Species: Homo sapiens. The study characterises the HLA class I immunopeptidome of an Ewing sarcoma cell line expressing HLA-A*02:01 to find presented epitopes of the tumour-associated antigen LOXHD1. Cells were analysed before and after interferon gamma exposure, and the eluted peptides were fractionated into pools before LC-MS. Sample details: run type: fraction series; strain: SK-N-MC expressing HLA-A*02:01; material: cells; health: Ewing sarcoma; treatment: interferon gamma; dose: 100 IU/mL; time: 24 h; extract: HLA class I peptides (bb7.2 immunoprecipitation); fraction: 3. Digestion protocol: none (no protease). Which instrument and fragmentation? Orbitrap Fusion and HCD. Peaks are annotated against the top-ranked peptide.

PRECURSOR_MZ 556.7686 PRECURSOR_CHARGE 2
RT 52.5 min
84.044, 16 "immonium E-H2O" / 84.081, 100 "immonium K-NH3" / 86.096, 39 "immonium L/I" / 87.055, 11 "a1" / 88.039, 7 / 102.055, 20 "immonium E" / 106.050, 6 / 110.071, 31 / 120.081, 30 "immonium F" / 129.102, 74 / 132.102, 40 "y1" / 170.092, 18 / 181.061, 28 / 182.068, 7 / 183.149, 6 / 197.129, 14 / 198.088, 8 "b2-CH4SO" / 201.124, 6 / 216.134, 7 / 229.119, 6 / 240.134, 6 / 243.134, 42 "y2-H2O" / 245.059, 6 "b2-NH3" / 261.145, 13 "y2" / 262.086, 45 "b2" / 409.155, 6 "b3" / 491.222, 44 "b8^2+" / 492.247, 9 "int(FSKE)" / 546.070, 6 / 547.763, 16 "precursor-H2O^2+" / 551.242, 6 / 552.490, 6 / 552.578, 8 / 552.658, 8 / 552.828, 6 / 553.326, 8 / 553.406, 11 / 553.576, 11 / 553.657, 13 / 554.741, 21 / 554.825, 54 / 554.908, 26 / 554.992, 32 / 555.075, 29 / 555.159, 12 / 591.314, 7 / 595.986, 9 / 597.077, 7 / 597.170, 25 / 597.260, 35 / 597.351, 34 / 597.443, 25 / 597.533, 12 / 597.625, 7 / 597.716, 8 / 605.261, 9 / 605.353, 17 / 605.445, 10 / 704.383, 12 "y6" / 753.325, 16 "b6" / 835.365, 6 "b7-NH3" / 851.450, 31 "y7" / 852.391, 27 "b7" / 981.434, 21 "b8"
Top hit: NM(ox)FSKEVEL 0.99
Mods: oxidation on M2
Chemical formula: C48H77N11O17S
Theoretical neutral mass: 1111.5220 Da
Explained intensity: 45%
Cleavages seen: 5 of 8
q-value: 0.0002
Species: Homo sapiens